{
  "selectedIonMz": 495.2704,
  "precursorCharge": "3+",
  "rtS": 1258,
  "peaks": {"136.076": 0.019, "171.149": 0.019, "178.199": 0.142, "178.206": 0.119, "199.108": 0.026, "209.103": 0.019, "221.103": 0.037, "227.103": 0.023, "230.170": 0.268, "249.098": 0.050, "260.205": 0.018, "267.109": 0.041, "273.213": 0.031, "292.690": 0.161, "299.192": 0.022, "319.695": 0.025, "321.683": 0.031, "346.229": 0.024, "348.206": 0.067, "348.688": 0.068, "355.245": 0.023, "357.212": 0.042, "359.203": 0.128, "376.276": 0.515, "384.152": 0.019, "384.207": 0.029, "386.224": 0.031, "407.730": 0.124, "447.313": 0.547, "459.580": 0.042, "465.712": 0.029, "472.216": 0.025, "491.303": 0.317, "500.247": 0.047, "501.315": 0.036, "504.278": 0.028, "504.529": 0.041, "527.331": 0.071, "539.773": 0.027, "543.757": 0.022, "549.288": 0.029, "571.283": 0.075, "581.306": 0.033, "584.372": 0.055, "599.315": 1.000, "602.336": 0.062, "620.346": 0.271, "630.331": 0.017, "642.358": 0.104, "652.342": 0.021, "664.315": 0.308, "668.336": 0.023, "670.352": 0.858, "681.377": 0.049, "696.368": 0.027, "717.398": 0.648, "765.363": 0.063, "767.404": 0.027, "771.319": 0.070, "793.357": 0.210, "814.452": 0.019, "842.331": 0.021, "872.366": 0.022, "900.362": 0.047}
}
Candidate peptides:
1. VVREDAPPEDK[+229.1629] [confident, 99%]
Modifications: a TMT 6/10/11-plex tag on K11
Theoretical neutral mass: 1482.7881 Da
Precursor error: +0.8 ppm
Intensity explained: 62%
Bond coverage: 7 of 10
Protein: Phosphatidate cytidylyltransferase 2 (Cds2, Q99L43)
Protein positions: 8-18
Protein's organism: Mus musculus
Order taken from the database: V1-R3, E4-D5
Explained peaks:
m/z 171.149: a2
m/z 199.108: internal PE-CO
m/z 227.103: internal PE
m/z 230.170: cleaved tag
m/z 355.245: b3
m/z 359.203: y4++
m/z 376.276: y1
m/z 384.207: b7++
m/z 407.730: y5++
m/z 472.216: internal REDA
m/z 491.303: y2
m/z 500.247: internal VRED
m/z 581.306: b5-H2O
m/z 599.315: b5
m/z 602.336: y3-H2O
m/z 620.346: y3
m/z 642.358: a6
m/z 652.342: b6-H2O
m/z 670.352: b6
m/z 717.398: y4
m/z 767.404: b7
m/z 814.452: y5

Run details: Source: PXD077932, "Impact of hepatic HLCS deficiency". Sample origin: Mus musculus. Sample conditions: run type: fraction series; material: liver; genotype: Hlcs floxed; time: 24 h fasted; tmt mix: eGFP-injected control and iCre-injected Hlcs liver knockout; fraction: 20. The protease used was trypsin. Instrument used: Orbitrap Fusion Lumos. Fragmentation used: HCD.